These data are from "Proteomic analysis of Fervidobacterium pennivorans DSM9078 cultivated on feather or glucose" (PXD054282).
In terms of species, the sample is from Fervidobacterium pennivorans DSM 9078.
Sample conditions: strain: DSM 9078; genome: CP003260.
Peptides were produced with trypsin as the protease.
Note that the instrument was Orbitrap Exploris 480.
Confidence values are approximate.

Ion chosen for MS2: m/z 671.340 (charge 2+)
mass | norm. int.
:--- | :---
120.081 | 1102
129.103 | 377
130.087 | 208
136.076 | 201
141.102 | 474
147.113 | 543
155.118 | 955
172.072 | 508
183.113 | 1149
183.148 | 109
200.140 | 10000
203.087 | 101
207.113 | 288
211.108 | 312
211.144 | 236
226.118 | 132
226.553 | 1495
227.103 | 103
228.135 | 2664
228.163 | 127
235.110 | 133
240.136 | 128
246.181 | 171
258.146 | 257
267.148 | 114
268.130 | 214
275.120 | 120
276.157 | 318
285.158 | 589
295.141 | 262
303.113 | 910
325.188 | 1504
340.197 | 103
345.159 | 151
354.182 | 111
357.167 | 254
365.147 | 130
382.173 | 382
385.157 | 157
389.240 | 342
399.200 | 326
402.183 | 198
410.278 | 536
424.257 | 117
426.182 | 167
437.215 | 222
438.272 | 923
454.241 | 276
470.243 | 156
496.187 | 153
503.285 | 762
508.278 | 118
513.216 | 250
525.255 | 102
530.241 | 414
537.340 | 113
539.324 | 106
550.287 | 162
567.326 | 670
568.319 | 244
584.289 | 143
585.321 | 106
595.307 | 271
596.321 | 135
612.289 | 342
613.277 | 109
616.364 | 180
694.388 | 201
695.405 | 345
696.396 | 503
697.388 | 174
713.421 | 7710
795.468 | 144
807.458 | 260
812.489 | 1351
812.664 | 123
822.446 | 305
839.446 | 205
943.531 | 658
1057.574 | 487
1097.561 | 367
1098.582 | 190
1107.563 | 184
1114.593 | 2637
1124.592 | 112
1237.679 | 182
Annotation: {"147.113": "y1 +K", "246.181": "y2 +V", "508.278": "y4 +FD", "595.307": "y5 +S", "694.388": "y6 +V", "807.458": "y7 +L", "1107.563": "y10 +NGE", "235.110": "b2 +FS", "129.103": "y1-H2O", "130.087": "y1-NH3", "207.113": "a2", "120.081": "imm F"}
Proposed peptide: FSNGELVSFDVK (90%)
Modifications: none
Intensity explained: 8%
Backbone bonds with an ion: 7 of 11
From protein: Methyl-accepting chemotaxis protein (Ferpe_0173, H9U9Y1)